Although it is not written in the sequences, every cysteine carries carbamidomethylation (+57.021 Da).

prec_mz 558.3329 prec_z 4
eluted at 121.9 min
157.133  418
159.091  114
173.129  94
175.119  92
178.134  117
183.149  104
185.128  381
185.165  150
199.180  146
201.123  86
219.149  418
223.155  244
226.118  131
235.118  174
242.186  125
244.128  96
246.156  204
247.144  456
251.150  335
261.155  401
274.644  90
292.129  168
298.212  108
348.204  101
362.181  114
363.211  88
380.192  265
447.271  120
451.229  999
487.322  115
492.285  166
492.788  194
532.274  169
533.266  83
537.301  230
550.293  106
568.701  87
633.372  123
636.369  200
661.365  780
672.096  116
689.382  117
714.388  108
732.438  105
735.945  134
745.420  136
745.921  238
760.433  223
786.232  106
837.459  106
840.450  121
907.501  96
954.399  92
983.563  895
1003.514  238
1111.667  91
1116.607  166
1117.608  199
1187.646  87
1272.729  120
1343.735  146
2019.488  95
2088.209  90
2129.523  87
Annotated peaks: {"VF-28 internal": 219.149, "a2": 223.155, "b4(2+)": 226.118, "PH internal": 235.118, "IK internal": 242.186, "VF internal": 247.144, "b2": 251.150, "b5(2+)": 274.644, "GYA internal": 292.129, "PHI internal": 348.204, "b3-18": 362.181, "KPH internal": 363.211, "b3": 380.192, "PHIV internal": 447.271, "b4": 451.229, "y9(2+)": 492.285, "y9(2+) isotope": 492.788, "y5": 537.301, "a6": 633.372, "y6": 636.369, "b6": 661.365, "a7": 732.438, "y13(2+)": 735.945, "b7": 760.433, "b8": 907.501, "y9": 983.563, "y10": 1111.667}
Likeliest peptide: HIEAPLVFVIKPHIVGYAVK (prob. 0.99)
Modifications: none
Calculated monoisotopic mass: 2229.3038 Da
Error: -0.6 ppm
Protein: Thiol methyltransferase 1A (TMT1A, A0A671XVH7)
Protein positions: 223-242
Species: Sparus aurata
Residues whose order the peaks leave open: H1-I2, V9-I10, P12-I14, G16-K20

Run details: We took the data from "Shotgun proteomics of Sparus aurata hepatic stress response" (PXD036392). Sample origin: Sparus aurata. Sample conditions: material: liver; trial: overcrowding; time: 54 days. Digestion was done with trypsin. Data acquired on Q Exactive.